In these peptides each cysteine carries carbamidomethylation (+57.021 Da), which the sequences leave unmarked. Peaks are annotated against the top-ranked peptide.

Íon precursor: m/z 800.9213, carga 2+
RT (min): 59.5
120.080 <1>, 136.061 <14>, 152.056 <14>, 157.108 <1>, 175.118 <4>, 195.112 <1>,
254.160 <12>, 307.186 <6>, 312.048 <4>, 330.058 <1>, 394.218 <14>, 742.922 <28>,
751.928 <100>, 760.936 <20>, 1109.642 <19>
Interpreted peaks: {"parent-H3PO4^2+": 751.928, "y9": 1109.642, "b4-H3PO4": 394.218, "b2": 254.160, "b3-H2O": 307.186, "y1": 175.118, "y1-H2O": 157.108}
Suggested sequence: RPAS[Phospho]PSLQLLPWR [0.75]
Precursor neutral mass: 1599.828 Da

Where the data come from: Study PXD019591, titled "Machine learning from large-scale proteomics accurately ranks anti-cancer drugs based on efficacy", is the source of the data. Biological source: Homo sapiens. Conditions of this sample: material: cancer cell line. The protease used was trypsin. Data were collected on Q Exactive Plus.